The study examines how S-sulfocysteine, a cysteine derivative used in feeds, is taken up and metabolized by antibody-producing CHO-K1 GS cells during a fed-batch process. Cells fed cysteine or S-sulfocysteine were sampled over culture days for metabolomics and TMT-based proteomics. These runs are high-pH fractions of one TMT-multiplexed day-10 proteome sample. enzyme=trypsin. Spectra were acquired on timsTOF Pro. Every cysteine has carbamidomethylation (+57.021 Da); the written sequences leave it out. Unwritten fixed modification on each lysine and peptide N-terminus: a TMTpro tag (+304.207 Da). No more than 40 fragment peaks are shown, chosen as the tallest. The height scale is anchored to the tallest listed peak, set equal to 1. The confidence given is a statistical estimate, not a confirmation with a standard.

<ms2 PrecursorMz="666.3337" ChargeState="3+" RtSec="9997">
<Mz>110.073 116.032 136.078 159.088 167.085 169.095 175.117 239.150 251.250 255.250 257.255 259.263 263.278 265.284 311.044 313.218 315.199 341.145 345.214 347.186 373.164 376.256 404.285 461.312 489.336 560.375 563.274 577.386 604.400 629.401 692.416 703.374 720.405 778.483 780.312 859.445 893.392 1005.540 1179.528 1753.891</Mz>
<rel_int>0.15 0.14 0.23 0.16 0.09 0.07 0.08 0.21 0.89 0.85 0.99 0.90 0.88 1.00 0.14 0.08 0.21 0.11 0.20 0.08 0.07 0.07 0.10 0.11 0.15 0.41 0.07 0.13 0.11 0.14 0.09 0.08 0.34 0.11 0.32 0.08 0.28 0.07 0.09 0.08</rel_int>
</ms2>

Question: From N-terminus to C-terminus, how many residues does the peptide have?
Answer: Residue count: 16.

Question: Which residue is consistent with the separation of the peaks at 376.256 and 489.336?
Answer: A gap of 113.080 fits leucine or isoleucine (L/I), residue mass 113.084.

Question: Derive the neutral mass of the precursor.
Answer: 1995.979 Da; that is (m/z − 1.00728) times 3.

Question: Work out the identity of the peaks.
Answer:
* 175.12 = y1+ +R
* 780.31 = y7+
* 893.39 = y8+ +L
* 376.26 = b1+ +A
* 489.34 = b2+ +L
* 560.38 = b3+ +A
* 720.41 = b4+ +C
* 1005.54 = b7+ +VAD

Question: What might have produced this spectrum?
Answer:
  ALACVADVLGCMAEGR | 99%

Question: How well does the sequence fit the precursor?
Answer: The error is -3.6 ppm relative to the theoretical m/z of 666.3361.